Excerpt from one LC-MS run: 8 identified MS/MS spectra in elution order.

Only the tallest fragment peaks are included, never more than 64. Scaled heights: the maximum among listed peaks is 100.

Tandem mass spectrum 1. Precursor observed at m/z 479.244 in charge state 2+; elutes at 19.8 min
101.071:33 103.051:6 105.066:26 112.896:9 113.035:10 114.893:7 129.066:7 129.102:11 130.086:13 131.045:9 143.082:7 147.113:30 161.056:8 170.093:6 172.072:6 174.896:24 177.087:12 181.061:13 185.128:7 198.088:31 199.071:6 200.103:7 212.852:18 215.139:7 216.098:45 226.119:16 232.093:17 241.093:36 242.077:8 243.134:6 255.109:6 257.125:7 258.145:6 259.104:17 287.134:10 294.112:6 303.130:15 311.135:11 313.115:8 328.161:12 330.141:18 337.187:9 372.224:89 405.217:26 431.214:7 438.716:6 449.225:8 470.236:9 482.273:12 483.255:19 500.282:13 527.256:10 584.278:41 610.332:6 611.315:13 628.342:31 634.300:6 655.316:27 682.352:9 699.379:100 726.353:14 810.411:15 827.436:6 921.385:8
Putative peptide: [Carbamyl]-SQAQQPQK (secure)
From protein: Protein LSM12 (LSM12, Q3MHD2)
Ions assigned:
Q immonium: 101.071
a1: 103.051
y1-H2O: 129.102
y1-NH3: 130.086
b1: 131.045
y1: 147.113
QA internal: 200.103
QP internal: 226.119
b2-H2O: 241.093
b2-NH3: 242.077
QQ internal: 257.125
y2-NH3: 258.145
b2: 259.104
b3-NH3: 313.115
QAQ internal: 328.161
b3: 330.141
y3: 372.224
p-H2O^2+: 470.236
y4-H2O: 482.273
y4-NH3: 483.255
y4: 500.282
y5-NH3: 611.315
y5: 628.342
y6-NH3: 682.352
y6: 699.379
y7-NH3: 810.411
y7: 827.436

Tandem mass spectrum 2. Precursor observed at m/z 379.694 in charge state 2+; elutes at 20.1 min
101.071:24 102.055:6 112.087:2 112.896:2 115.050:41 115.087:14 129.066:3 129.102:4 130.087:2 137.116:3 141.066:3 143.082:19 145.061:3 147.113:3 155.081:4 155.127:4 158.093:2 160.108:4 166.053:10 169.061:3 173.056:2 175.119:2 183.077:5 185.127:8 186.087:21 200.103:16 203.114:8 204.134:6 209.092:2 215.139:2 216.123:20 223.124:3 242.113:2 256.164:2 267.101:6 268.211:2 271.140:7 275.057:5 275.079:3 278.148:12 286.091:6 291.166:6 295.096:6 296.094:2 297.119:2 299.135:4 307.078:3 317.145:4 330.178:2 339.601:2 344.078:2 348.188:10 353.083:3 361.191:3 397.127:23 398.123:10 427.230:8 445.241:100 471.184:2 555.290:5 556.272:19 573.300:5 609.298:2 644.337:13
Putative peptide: [Carbamyl]-AAQPGSGK (secure)
From protein: Lupus La protein (SSB, P05455)
Ions assigned:
Q immonium: 101.071
b1: 115.050
y1-H2O: 129.102
y1-NH3: 130.087
GS internal: 145.061
y1: 147.113
PG internal: 155.081
a2: 158.093
b2: 186.087
AQ internal: 200.103
y2: 204.134
y5^2+: 223.124
PGS internal: 242.113
y6-H2O^2+: 278.148
y3: 291.166
b3-NH3: 297.119
PGSG internal: 299.135
y4-H2O: 330.178
y4: 348.188
y5-H2O: 427.230
y5: 445.241
y6-H2O: 555.290
y6-NH3: 556.272
y6: 573.300
y7: 644.337

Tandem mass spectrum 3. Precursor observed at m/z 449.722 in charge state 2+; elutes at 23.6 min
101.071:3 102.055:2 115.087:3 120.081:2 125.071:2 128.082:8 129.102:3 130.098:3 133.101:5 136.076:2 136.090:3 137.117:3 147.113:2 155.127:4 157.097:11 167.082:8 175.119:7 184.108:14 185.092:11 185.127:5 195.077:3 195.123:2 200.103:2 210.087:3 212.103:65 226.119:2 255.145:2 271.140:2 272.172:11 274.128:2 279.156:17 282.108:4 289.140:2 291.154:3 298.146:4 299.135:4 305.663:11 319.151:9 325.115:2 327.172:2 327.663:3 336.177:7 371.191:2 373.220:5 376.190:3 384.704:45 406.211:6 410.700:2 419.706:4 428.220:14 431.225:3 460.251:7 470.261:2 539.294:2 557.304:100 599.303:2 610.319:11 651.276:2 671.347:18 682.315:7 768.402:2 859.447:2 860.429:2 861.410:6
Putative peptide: [Carbamyl]-SPNPSTPR (secure)
From protein: Ribosomal L1 domain-containing protein 1 (RSL1D1, O76021)
Ions assigned:
PS-CO internal: 157.097
PS-H2O internal: 167.082
y1: 175.119
PN-CO internal: 184.108
PS internal: 185.092
a2: 200.103
b2-H2O: 210.087
PN internal: 212.103
y2-NH3: 255.145
y2: 272.172
y5^2+: 279.156
NPS internal: 299.135
b3-NH3: 325.115
y6-H2O^2+: 327.172
y6-NH3^2+: 327.663
y6^2+: 336.177
y3: 373.220
y7-NH3^2+: 376.190
y7^2+: 384.704
y4: 460.251
y5-H2O: 539.294
y5: 557.304
y6: 671.347
y7: 768.402

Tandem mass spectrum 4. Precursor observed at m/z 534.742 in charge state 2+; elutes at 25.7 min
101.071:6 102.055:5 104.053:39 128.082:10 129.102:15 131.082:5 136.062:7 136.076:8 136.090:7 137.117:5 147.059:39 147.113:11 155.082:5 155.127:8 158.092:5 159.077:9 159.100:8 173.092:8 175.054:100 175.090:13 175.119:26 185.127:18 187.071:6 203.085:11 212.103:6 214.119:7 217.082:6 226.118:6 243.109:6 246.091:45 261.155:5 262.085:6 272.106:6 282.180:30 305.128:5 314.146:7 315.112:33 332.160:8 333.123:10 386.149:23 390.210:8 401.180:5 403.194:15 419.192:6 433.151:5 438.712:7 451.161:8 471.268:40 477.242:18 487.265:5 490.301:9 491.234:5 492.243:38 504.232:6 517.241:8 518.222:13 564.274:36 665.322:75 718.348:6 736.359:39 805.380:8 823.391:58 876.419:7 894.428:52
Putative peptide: [Carbamyl]-MASATSSSQR (secure)
From protein: E3 ubiquitin-protein ligase UHRF1 (UHRF1, Q96T88)
Ions assigned:
Q immonium: 101.071
M immonium: 104.053
AS-CO internal: 131.082
a1: 147.059
AT-H2O internal: 155.082
y1-NH3: 158.092
AS internal: 159.077
AT internal: 173.092
b1: 175.054
y1: 175.119
b2: 246.091
a3: 305.128
b3-H2O: 315.112
b3: 333.123
b4-H2O: 386.149
y3: 390.210
y8-H2O^2+: 403.194
y9-H2O^2+: 438.712
y4: 477.242
y5: 564.274
y6: 665.322
y7-H2O: 718.348
y7: 736.359
y8-H2O: 805.380
y8: 823.391
y9-H2O: 876.419
y9: 894.428

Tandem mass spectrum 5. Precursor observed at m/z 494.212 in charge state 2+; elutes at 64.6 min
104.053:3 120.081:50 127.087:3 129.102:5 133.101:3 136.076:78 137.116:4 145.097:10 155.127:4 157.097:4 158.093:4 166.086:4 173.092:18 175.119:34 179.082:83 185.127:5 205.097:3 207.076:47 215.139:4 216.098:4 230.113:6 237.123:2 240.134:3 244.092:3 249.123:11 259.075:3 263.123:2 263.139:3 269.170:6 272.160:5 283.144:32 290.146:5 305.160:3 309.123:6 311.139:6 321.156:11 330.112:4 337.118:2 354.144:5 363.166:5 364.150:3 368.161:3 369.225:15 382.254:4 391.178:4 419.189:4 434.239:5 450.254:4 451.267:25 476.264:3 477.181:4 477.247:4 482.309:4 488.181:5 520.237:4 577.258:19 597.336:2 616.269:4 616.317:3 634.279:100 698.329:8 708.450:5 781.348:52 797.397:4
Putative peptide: [Carbamyl]-YFGGTEDR (secure)
From protein: Fascin (FSCN1, Q16658)
Ions assigned:
F immonium: 120.081
Y immonium: 136.076
y1-NH3: 158.093
y1: 175.119
a1: 179.082
FG internal: 205.097
b1: 207.076
GGT internal: 216.098
y2: 290.146
b2: 354.144
FGGT internal: 363.166
y7^2+: 391.178
y3: 419.189
y4: 520.237
y5: 577.258
y6-H2O: 616.269
y6: 634.279
y7: 781.348

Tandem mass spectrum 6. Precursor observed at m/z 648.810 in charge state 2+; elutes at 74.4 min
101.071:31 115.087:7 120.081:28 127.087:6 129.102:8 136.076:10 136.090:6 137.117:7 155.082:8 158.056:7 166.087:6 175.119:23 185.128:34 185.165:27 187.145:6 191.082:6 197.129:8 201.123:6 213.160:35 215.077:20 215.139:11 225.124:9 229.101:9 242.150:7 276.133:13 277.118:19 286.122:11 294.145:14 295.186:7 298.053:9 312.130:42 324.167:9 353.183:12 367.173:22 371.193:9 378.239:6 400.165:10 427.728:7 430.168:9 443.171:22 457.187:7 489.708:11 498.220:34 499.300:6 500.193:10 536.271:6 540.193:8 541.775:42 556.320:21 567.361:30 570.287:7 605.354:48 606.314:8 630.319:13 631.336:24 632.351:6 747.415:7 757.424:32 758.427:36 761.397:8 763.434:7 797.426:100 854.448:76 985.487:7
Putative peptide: [Carbamyl]-GGGPMGPGSGPNLR (secure)
From protein: Decreased expression in renal and prostate cancer protein (DERPC, P0CG12)
Ions assigned:
b2: 158.056
y1: 175.119
b3: 215.077
GPM internal: 286.122
b4: 312.130
y9^2+: 427.728
b5: 443.171
y4: 499.300
b6: 500.193
y11^2+: 541.775
y5: 556.320
y12^2+: 570.287
y8: 797.426
y9: 854.448
y10: 985.487

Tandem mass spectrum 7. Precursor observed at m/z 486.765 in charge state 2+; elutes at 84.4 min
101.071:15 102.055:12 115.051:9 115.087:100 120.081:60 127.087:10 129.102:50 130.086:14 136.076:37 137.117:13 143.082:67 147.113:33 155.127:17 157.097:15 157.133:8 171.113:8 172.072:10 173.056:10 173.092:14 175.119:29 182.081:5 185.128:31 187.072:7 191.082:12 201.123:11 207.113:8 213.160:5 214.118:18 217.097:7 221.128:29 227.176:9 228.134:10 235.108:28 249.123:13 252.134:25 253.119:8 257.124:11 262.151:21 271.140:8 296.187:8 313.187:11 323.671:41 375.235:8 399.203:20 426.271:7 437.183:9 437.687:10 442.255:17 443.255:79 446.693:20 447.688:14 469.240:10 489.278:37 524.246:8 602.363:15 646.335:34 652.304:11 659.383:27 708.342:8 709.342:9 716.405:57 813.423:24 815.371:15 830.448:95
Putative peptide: [Carbamyl]-VNGGLNLSR (secure)
From protein: Protein phosphatase 1G (PPM1G, O15355)
Ions assigned:
a1: 115.087
b1: 143.082
y1: 175.119
GGL internal: 228.134
b2: 257.124
y2: 262.151
y3: 375.235
y4: 489.278
y5: 602.363
y6: 659.383
y7: 716.405
y8-NH3: 813.423
y8: 830.448

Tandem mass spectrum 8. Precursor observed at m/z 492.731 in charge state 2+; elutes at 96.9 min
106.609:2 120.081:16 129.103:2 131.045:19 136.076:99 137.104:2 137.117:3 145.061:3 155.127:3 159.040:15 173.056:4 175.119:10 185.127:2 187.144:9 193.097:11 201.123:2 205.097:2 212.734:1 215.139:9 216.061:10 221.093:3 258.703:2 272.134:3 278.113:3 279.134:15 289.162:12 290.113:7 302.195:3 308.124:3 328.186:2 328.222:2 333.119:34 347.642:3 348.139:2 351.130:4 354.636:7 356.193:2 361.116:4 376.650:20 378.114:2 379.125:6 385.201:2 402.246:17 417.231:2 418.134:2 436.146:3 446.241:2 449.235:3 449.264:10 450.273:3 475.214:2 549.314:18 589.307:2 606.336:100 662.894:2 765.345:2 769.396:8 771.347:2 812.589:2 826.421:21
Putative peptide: [Carbamyl]-N[Deamidated]GYGFINR (secure)
Ions assigned:
F immonium: 120.081
a1: 131.045
Y immonium: 136.076
b1: 159.040
y1: 175.119
GY-CO internal: 193.097
GF internal: 205.097
b2: 216.061
GY internal: 221.093
y2-NH3: 272.134
GYG internal: 278.113
y2: 289.162
a3: 351.130
b3-H2O: 361.116
b3: 379.125
y6^2+: 385.201
y3: 402.246
b4-H2O: 418.134
b4: 436.146
y4: 549.314
y5-NH3: 589.307
y5: 606.336
y6: 769.396
y7: 826.421

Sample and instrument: Organism(s): Homo sapiens. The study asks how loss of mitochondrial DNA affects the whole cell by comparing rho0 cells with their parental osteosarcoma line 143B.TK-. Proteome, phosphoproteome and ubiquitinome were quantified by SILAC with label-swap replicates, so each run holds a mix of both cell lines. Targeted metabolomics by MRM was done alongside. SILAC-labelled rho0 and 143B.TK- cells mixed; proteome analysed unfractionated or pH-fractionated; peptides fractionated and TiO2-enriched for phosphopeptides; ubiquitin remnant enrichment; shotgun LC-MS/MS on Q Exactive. Protease: trypsin. The technique used to fragment the peptides was HCD.